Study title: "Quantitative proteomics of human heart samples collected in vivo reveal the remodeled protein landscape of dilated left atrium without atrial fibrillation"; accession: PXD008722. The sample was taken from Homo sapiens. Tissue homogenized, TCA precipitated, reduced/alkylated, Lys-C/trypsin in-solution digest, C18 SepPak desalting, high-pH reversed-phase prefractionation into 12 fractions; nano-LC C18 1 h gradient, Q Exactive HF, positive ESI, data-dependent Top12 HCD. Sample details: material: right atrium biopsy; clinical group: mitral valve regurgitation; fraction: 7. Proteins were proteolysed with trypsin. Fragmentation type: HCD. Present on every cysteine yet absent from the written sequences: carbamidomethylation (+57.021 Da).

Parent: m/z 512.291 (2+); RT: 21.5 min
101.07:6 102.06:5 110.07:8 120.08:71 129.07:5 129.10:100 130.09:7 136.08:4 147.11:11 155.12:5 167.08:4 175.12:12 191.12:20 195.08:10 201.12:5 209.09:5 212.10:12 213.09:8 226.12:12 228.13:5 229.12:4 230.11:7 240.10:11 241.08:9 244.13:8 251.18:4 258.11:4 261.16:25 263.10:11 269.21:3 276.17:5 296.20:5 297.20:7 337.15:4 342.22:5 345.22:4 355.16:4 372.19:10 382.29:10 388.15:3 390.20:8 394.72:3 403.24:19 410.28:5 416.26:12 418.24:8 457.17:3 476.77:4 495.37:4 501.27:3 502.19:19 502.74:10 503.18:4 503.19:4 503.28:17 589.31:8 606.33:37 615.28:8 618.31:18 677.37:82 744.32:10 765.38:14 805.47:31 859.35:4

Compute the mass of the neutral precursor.
Subtract 1.00728 from the m/z and multiply the result by 2: 1022.567 Da.

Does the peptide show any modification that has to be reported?
Yes. Reportable: oxidation to kynurenine on W5.

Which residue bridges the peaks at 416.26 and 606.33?
The gap is 190.07, which matches tryptophan (W) with oxidation to kynurenine, residue mass 190.07.

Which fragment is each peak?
[(677.37, "y6"), (120.08, "imm(F)"), (606.33, "y5"), (805.47, "y7"), (191.12, "a2"), (403.24, "y7 2+"), (503.28, "prec-H2O 2+"), (175.12, "y1"), (416.26, "y4"), (418.24, "b4"), (589.31, "y5-NH3"), (276.17, "int FK"), (345.22, "y3"), (476.77, "y8 2+"), (394.72, "y7-NH3 2+")]

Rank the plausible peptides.
AFKAW(kyn)AVAR
Est. probability: 90%

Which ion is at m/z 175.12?
The peak at m/z 175.12 is y1: the last residue (R), charge 1+.